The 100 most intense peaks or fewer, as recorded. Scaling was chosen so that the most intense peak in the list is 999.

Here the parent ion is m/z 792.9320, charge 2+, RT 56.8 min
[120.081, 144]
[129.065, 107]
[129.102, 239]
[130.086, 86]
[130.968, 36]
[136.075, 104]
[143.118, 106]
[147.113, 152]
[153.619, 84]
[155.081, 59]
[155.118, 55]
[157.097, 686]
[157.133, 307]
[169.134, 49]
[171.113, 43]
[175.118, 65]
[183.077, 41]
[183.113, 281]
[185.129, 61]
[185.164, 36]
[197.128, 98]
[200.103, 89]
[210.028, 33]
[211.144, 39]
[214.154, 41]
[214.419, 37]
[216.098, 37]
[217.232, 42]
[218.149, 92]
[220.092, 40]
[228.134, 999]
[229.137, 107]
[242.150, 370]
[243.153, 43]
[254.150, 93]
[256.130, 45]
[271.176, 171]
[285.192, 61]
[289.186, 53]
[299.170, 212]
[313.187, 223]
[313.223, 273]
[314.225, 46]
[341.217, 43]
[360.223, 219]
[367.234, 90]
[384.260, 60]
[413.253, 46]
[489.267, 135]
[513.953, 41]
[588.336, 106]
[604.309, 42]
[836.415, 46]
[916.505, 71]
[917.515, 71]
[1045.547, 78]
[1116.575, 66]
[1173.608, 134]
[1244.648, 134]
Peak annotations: y(1) (147.11), y(2) (218.15), y(3) (289.19), y(4) (360.22), y(5) (489.27), y(6) (588.34), y(9) (916.51), y(10) (1045.55), y(11) (1116.58), y(12) (1173.61), y(13) (1244.65), b(2) (157.10), b(3) (228.13), b(4) (341.22), y(1)-NH3 (130.09), y(3)-H2O (271.18), a(2) (129.10), a(4) (313.22), internal GA (129.07), internal AI-CO (157.13), internal AI (185.13), internal AGA (200.10), internal QL-CO (214.15), internal SQ (216.10), internal QL (242.15), internal GAIA (313.19), b(3) M+1 (229.14), internal QL M+1 (243.15), a(4) M+1 (314.23), y(9) M+1 (917.52)
ID: VGAIAGAESQLVEAAAK (prob. 99%)
PTMs: none
Formula: C68H117N19O24
Calculated mass: 1583.8519 Da
Mass error: -1.5 ppm
Intensity explained: 71%
Protein: Lipoprotein (metQ, A0ABT7Q4K1)
Location: 32-48
Measured neutral mass: 1583.849 Da
Order not fixed by the main ion series: V1-G2, S9-L11

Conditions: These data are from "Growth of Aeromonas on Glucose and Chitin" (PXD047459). Species in the dataset: Aeromonas bestiarum and Aeromonas rivuli. Recorded for this sample: strain: DSM 13956; material: culture supernatant (secretome); medium: M9 minimal medium with amorphous chitin 0.5 g/L. Proteolysis: trypsin. The measurements used Q Exactive HF as the mass spectrometer and HCD for fragmentation.